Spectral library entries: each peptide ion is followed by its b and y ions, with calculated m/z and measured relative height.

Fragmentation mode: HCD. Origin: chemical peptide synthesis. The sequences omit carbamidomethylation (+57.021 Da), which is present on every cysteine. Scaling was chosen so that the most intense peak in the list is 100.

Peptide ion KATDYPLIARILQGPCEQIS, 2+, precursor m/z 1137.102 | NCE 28
(1084.58 100) b19(2+)
(1028.04 72) b18(2+)
(416.21 48) b4
(579.28 34) b5
(790.34 30) y7
(964.01 26) b17(2+)
(733.32 14) y6
(902.50 13) b8
(918.40 13) y8
(1355.80 12) b12
(1031.48 11) y9
(1483.86 11) b13
(899.49 10) b16(2+)
(1371.70 10) y12
(301.19 6) b3
(789.41 6) b7
(1129.64 6) b10
(1242.72 6) b11
(973.54 5) b9
(1300.67 5) y11
(929.50 4) y16(2+)
(200.14 3) b2
(676.33 3) b6
(1037.54 3) y18(2+)
(1073.05 3) y19(2+)
(1540.88 3) b14
(347.19 2) y3

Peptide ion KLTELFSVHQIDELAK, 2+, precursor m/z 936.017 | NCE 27
(953.51 100) y8
(1286.67 100) y11
(460.28 67) y4
(732.43 67) b6
(770.90 67) b13(2+)
(815.43 67) y14(2+)
(816.45 67) y7
(827.45 67) b14(2+)
(862.96 67) b15(2+)
(871.97 67) y15(2+)
(1139.61 67) y10
(218.15 33) y2
(575.30 33) y5
(585.36 33) b5
(1052.57 33) y9
(1399.76 33) y12
(1528.80 33) y13

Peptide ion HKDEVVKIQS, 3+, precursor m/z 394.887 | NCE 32
(106.05 100) y1
(708.37 69) b6
(609.30 62) b5
(510.23 56) b4
(475.29 41) y4
(266.16 36) b2
(574.36 31) y5
(354.69 28) b6(2+)
(234.11 21) y2
(381.19 21) b3
(305.15 18) b5(2+)
(347.19 15) y3
(418.73 15) b7(2+)
(191.10 10) b3(2+)
(255.62 8) b4(2+)

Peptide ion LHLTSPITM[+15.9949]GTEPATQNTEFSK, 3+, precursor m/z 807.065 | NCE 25
(1122.54 100) y10
(561.77 69) y10(2+)
(762.45 24) b7
(1297.65 22) b12
(954.45 14) y8
(251.15 12) b2
(584.81 11) b11(2+)
(534.28 10) b10(2+)
(552.31 10) b5
(649.33 10) b12(2+)
(1251.59 10) y11
(364.23 9) b3
(725.35 8) y6
(863.50 8) b8
(1025.49 8) y9
(853.41 7) y7
(1010.53 7) b9
(381.21 6) y3
(955.47 6) b18(2+)
(1067.56 6) b10
(234.14 5) y2
(1168.60 5) b11
(1409.65 5) y13
(465.28 4) b4
(477.73 3) y8(2+)
(505.77 3) b9(2+)
(510.26 3) y4
(611.30 3) y5
(829.37 3) y15(2+)
(934.44 3) y17(2+)
(1352.63 3) y12
(697.85 2) b13(2+)
(147.11 1) y1
(432.25 1) b8(2+)
(733.37 1) b14(2+)
(778.85 1) y14(2+)

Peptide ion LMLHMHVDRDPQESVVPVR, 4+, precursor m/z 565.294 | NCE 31
(371.24 100) y3
(672.01 55) y17(3+)
(816.93 48) y14(2+)
(715.69 45) y18(3+)
(882.45 44) y15(2+)
(470.31 42) y4
(634.32 42) y16(3+)
(382.19 27) b6(2+)
(748.40 27) y13(2+)
(656.41 26) y6
(175.12 22) y1
(569.38 21) y5
(845.40 21) b14(2+)
(698.86 19) y12(2+)
(245.13 16) b2
(1010.56 14) y9
(785.45 13) y7
(801.88 12) b13(2+)
(737.36 11) b12(2+)
(186.12 10) y3(2+)
(534.92 10) b13(3+)
(641.35 10) y11(2+)
(624.80 9) b10(2+)
(563.93 8) b14(3+)
(495.27 7) b4
(626.32 6) b5
(235.66 5) y4(2+)
(505.79 5) y9(2+)
(588.63 5) y15(3+)
(274.19 4) y2
(491.91 4) b12(3+)
(894.93 4) b15(2+)
(950.98 4) y16(2+)
(544.95 3) y14(3+)
(763.37 3) b6
(1248.60 3) b10
(1125.59 1) y10

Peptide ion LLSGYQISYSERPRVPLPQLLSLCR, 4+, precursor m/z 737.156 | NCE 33
(907.15 100) y23(3+)
(878.14 16) y22(3+)
(227.18 10) b2
(804.78 10) y20(3+)
(944.84 10) y24(3+)
(859.13 7) y21(3+)
(175.12 5) y1
(724.40 5) y18(3+)
(762.09 5) y19(3+)
(493.78 3) y8(2+)
(535.27 3) y4
(648.35 3) y5
(774.96 3) y13(2+)
(853.01 3) y14(2+)
(761.43 2) y6
(986.55 2) y8
(1196.68 2) y10

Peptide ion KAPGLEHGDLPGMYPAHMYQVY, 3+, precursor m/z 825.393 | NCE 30
(182.08 100) y1
(453.23 84) b9(2+)
(1018.53 64) b10
(509.77 57) b10(2+)
(1097.51 57) b20(2+)
(200.14 48) b2
(281.15 46) y2
(586.81 43) b12(2+)
(1033.48 43) b19(2+)
(1008.46 39) y8
(652.33 37) b13(2+)
(905.45 30) b9
(886.43 27) b17(2+)
(733.86 23) b14(2+)
(1138.02 23) y20(2+)
(951.95 21) b18(2+)
(1147.05 16) b21(2+)
(558.30 12) b11(2+)
(817.90 12) b16(2+)
(409.21 11) y3
(572.27 11) y4
(728.82 11) y12(2+)
(840.37 11) y6
(1171.52 11) y9
(596.34 9) b6
(367.20 7) b7(2+)
(733.40 7) b7
(1303.65 7) b13
(782.38 5) b15(2+)
(1089.49 5) y19(2+)
(395.71 4) b8(2+)
(467.30 4) b5
(911.41 4) y7
(1359.59 4) y11
(790.42 2) b8

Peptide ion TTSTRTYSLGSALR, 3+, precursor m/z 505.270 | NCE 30
(656.35 100) y12(2+)
(203.10 46) b2
(503.29 37) y5
(706.88 21) y13(2+)
(616.38 7) y6
(703.41 7) y7
(898.43 7) b8
(446.27 6) y4
(612.84 6) y11(2+)
(359.24 3) y3
(288.20 2) y2
(562.31 2) y10(2+)
(811.39 2) b7
(308.69 1) y6(2+)

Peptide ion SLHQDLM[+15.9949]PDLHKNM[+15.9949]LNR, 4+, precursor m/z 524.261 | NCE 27
(627.32 100) y10(2+)
(694.35 23) b6
(418.55 16) y10(3+)
(521.28 13) y8(2+)
(421.20 9) b7(2+)
(581.27 9) b5
(347.68 6) b6(2+)
(464.74 6) y7(2+)
(467.56 5) y11(3+)
(700.84 5) y11(2+)
(578.80 4) y9(2+)
(631.97 4) y15(3+)
(841.39 4) b7
(505.26 3) y12(3+)
(663.32 3) y5
(201.12 2) b2
(291.14 2) b5(2+)
(338.18 2) b3
(347.86 2) y8(3+)
(466.24 2) b4
(791.42 2) y6
(175.12 1) y1
(396.21 1) y6(2+)
(543.60 1) y13(3+)